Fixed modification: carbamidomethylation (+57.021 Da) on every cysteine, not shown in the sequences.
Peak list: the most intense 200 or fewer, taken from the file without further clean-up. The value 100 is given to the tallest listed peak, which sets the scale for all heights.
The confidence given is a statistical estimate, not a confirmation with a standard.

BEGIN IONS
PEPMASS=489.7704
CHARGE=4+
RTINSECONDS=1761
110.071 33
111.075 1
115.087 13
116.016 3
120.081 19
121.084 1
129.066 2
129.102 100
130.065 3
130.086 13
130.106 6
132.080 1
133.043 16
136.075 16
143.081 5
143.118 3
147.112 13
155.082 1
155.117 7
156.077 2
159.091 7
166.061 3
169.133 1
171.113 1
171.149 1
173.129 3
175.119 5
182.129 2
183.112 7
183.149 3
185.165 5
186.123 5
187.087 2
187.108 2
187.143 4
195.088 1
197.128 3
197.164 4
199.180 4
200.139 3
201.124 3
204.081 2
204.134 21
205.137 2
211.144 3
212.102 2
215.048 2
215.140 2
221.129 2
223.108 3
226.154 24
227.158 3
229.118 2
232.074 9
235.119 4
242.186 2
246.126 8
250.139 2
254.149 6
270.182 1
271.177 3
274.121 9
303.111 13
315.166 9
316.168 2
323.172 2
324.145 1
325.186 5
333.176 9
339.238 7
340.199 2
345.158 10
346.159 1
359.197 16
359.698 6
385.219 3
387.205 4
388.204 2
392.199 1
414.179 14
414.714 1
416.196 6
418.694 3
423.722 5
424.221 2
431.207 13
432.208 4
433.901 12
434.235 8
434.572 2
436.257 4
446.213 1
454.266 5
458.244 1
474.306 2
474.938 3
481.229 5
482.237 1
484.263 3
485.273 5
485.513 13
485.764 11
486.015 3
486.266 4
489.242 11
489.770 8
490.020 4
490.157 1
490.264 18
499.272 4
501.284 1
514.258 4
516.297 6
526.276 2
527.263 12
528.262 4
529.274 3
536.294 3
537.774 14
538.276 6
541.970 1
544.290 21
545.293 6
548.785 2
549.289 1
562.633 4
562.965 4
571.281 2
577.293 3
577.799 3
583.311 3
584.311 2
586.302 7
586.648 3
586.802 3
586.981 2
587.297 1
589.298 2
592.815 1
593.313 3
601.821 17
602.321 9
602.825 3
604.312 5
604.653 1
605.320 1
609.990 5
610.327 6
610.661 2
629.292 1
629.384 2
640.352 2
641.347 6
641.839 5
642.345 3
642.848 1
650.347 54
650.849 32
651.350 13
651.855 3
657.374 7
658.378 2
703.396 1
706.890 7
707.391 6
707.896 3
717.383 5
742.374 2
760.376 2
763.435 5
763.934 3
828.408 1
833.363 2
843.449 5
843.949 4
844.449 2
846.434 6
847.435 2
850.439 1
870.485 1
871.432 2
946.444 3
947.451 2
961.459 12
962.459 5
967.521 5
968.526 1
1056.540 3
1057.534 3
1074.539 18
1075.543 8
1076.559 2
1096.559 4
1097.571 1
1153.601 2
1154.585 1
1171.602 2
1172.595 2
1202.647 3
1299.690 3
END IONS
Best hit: KAACLLPKLDELRDEGK
Conf.: 99%
PTMs: only the fixed ones
Precursor mass error: +0.8 ppm
Bonds covered: 14 of 16
Stretches of unproven order: L12-D14
Fragment assignments:
m/z 147.112: y1
m/z 204.134: y2
m/z 333.176: y3
m/z 717.383: y6
m/z 359.197: y6 2+
m/z 846.434: y7
m/z 423.722: y7 2+
m/z 961.459: y8
m/z 481.229: y8 2+
m/z 1074.539: y9
m/z 537.774: y9 2+
m/z 1202.647: y10
m/z 601.821: y10 2+
m/z 1299.690: y11
m/z 650.347: y11 2+
m/z 433.901: y11 3+
m/z 706.890: y12 2+
m/z 763.435: y13 2+
m/z 843.449: y14 2+
m/z 562.633: y14 3+
m/z 609.990: y16 3+
m/z 200.139: b2
m/z 271.177: b3
m/z 431.207: b4
m/z 544.290: b5
m/z 657.374: b6
m/z 541.970: b14 3+
m/z 129.102: y1-H2O
m/z 130.086: y1-NH3
m/z 186.123: y2-H2O
m/z 187.108: y2-NH3
m/z 315.166: y3-H2O
m/z 414.714: y7-H2O 2+
m/z 1056.540: y9-H2O
m/z 592.815: y10-H2O 2+
m/z 593.313: y10-NH3 2+
m/z 641.347: y11-H2O 2+
m/z 641.839: y11-NH3 2+
m/z 182.129: b2-H2O
m/z 183.112: b2-NH3
m/z 254.149: b3-NH3
m/z 414.179: b4-NH3
m/z 526.276: b5-H2O
m/z 527.263: b5-NH3
m/z 640.352: b6-NH3
m/z 516.297: a5
m/z 629.384: a6
m/z 485.513: p-NH3 4+
m/z 489.770: p 4+
m/z 115.087: internal AA-CO
m/z 143.081: internal AA
m/z 183.149: internal LP-CO
m/z 201.124: internal LD-CO
m/z 204.081: internal AC-CO
m/z 211.144: internal LP
m/z 226.154: internal PK
m/z 229.118: internal LD
m/z 232.074: internal AC
m/z 242.186: internal KL
m/z 246.126: internal CL-CO
m/z 274.121: internal CL
m/z 303.111: internal AAC
m/z 339.238: internal LPK
m/z 345.158: internal ACL
m/z 385.219: internal LRD
m/z 387.205: internal CLL
m/z 416.196: internal AACL
m/z 454.266: internal PKLD
m/z 458.244: internal ACLL
m/z 514.258: internal DELR
m/z 583.311: internal PKLDE
m/z 133.043: imm C(cam)
m/z 130.106: y1-H2O isotope
m/z 205.137: y2 isotope
m/z 227.158: internal PK isotope
m/z 316.168: y3-H2O isotope
m/z 346.159: internal ACL isotope
m/z 359.698: y6 2+ isotope
m/z 424.221: y7 2+ isotope
m/z 432.208: b4 isotope
m/z 434.235: y11 3+ isotope
m/z 434.572: y11 3+ 2nd isotope
m/z 485.764: p-NH3 4+ isotope
m/z 486.015: p-NH3 4+ 2nd isotope
m/z 486.266: p-NH3 4+ 3rd isotope
m/z 490.020: p 4+ isotope
m/z 528.262: b5-NH3 isotope
m/z 538.276: y9 2+ isotope
m/z 545.293: b5 isotope
m/z 562.965: y14 3+ isotope
m/z 584.311: internal PKLDE isotope
m/z 602.321: y10 2+ isotope
m/z 602.825: y10 2+ 2nd isotope
m/z 610.327: y16 3+ isotope
m/z 610.661: y16 3+ 2nd isotope
m/z 642.345: y11-NH3 2+ isotope
m/z 642.848: y11-NH3 2+ 2nd isotope
m/z 650.849: y11 2+ isotope
m/z 651.350: y11 2+ 2nd isotope
m/z 651.855: y11 2+ 3rd isotope
m/z 658.378: b6 isotope
m/z 707.391: y12 2+ isotope
m/z 707.896: y12 2+ 2nd isotope
m/z 763.934: y13 2+ isotope
m/z 843.949: y14 2+ isotope
m/z 844.449: y14 2+ 2nd isotope
m/z 847.435: y7 isotope
m/z 962.459: y8 isotope
m/z 1057.534: y9-H2O isotope
m/z 1075.543: y9 isotope

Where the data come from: Taxon: Homo sapiens. The sample: material: urine; clinical group: healthy; extract: protein fraction (ultrafiltration retentate, digested); fraction: fraction 7-9; method: LC-MS/MS, Q Exactive. Dissociation method: HCD.